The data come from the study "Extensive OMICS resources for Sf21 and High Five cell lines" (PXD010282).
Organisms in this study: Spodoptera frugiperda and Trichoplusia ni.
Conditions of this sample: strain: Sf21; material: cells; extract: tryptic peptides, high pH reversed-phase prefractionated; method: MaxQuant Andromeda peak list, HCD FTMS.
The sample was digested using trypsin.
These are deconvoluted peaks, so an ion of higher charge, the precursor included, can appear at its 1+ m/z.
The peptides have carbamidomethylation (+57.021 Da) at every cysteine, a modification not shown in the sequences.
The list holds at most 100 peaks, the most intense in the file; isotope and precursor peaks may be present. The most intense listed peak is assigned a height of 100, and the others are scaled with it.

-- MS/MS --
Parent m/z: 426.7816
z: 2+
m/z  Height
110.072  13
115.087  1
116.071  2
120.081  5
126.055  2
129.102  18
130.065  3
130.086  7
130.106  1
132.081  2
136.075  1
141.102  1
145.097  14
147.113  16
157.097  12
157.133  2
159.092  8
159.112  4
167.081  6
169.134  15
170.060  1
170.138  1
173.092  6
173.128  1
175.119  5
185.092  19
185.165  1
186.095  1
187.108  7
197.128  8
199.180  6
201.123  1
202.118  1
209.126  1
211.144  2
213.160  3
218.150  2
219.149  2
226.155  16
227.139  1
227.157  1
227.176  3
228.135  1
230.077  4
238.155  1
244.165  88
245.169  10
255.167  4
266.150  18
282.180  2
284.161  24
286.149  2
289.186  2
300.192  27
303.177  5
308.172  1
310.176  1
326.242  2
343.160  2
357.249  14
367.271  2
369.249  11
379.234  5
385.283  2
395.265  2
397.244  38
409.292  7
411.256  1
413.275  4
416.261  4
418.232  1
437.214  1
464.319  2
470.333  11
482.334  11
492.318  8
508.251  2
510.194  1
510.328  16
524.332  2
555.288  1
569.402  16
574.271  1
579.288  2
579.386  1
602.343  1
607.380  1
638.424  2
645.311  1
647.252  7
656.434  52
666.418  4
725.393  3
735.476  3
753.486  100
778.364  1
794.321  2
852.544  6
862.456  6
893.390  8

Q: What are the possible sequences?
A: VPSVLLPK (99%)

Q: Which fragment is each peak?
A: 129.102: y1-H2O, 130.086: y1-NH3, 130.106: y1-H2O isotope, 147.113: y1, 157.097: internal PS-CO, 159.112: internal SV-CO, 167.081: internal PS-H2O, 169.134: a2, 170.138: a2 isotope, 185.092: internal PS, 185.165: internal VL-CO, 186.095: internal PS isotope, 187.108: internal SV, 197.128: b2, 199.180: internal LL-CO, 211.144: internal LP, 213.160: internal VL, 226.155: y2-H2O, 227.139: y2-NH3, 227.157: y2-H2O isotope, 227.176: internal LL, 244.165: y2, 245.169: y2 isotope, 266.150: b3-H2O, 282.180: internal SVL-H2O, 284.161: b3, 300.192: internal SVL, 326.242: internal VLL, 357.249: y3, 397.244: internal PSVL, 413.275: internal SVLL, 470.333: y4, 510.328: internal PSVLL, 569.402: y5, 607.380: internal PSVLLP, 638.424: y6-H2O, 656.434: y6, 735.476: y7-H2O, 753.486: y7

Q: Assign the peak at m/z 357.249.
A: m/z: 357.249 | Ion: y3 | Description: the last 3 residues (LPK), charge 1+

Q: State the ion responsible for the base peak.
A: m/z 753.486 is labelled y7, which refers to the last 7 residues (PSVLLPK), charge 1+.

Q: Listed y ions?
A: y1, y2, y3, y4, y5, y6 and y7.

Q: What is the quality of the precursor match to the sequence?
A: Error +0.7 ppm vs. calculated m/z 426.7813.